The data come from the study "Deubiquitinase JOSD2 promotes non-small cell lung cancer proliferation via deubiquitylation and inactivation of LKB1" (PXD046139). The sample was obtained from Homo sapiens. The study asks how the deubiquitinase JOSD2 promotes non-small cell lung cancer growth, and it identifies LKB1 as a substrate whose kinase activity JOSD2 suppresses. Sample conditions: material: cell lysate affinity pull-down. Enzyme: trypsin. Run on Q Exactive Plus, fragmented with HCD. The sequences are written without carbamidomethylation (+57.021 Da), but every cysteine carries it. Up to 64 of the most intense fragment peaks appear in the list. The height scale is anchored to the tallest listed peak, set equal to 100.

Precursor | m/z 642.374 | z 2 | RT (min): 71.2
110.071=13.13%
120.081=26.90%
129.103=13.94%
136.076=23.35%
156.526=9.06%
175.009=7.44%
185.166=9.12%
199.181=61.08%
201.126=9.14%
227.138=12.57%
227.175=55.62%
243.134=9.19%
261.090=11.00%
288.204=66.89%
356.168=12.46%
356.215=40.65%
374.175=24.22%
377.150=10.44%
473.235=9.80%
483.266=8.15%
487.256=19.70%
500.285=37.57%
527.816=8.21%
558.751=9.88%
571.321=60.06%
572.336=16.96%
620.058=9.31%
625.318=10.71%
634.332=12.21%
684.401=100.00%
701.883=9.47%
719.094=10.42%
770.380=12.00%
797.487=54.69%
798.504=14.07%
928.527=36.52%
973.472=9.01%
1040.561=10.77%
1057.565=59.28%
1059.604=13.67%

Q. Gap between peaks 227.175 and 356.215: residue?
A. Gap 129.040: glutamate (E), residue mass 129.043.

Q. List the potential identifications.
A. LLEMLLAPDIR [confident]

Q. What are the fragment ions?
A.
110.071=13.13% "none"
120.081=26.90% "none"
129.103=13.94% "none"
136.076=23.35% "none"
156.526=9.06% "none"
175.009=7.44% "none"
185.166=9.12% "none"
199.181=61.08% "a2"
201.126=9.14% "none"
227.138=12.57% "none"
227.175=55.62% "b2"
243.134=9.19% "internal LE"
261.090=11.00% "internal EM"
288.204=66.89% "y2"
356.168=12.46% "none"
356.215=40.65% "b3"
374.175=24.22% "internal LEM"
377.150=10.44% "none"
473.235=9.80% "none"
483.266=8.15% "none"
487.256=19.70% "b4"
500.285=37.57% "y4"
527.816=8.21% "none"
558.751=9.88% "none"
571.321=60.06% "y5"
572.336=16.96% "none"
620.058=9.31% "none"
625.318=10.71% "none"
634.332=12.21% "none"
684.401=100.00% "y6"
701.883=9.47% "none"
719.094=10.42% "none"
770.380=12.00% "none"
797.487=54.69% "y7"
798.504=14.07% "none"
928.527=36.52% "y8"
973.472=9.01% "none"
1040.561=10.77% "y9-NH3"
1057.565=59.28% "y9"
1059.604=13.67% "none"

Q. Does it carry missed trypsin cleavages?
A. None.

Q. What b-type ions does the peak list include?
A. b2, b3 and b4.

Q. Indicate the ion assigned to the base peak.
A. That peak, m/z 684.401, is y6: the last 6 residues (LAPDIR), charge 1+.